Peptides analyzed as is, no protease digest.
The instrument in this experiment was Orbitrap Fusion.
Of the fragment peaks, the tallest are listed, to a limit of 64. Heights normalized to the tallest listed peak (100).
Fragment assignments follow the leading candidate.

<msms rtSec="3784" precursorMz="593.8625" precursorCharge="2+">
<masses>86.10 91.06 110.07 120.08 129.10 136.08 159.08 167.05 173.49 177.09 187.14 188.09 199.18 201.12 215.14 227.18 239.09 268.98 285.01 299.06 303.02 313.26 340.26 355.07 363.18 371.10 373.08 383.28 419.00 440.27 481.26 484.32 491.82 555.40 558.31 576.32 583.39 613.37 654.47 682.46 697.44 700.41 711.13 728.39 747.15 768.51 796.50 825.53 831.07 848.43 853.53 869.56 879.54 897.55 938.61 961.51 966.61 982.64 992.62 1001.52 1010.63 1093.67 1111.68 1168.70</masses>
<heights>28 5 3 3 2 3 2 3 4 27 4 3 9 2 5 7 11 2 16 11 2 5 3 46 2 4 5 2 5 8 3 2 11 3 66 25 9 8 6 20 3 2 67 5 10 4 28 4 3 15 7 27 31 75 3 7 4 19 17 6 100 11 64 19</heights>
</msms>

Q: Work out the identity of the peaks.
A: 177.09 y2 | 227.18 b2 | 383.28 b3 | 484.32 b4 | 583.39 b5 | 682.46 b6 | 796.50 b7 | 897.55 b8 | 1010.63 b9 | 1111.68 b10 | 159.08 y2-H2O | 879.54 b8-H2O | 440.27 b8-H2O²⁺ | 992.62 b9-H2O | 1093.67 b10-H2O | 199.18 a2 | 555.40 a5 | 654.47 a6 | 768.51 a7 | 869.56 a8 | 982.64 a9 | 187.14 int(TI-CO) | 201.12 int(TV) | 215.14 int(TI) | 86.10 immonium L/I

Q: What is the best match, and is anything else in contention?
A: ILRTVVNTITG
Certainty: 99%
Other candidates: none close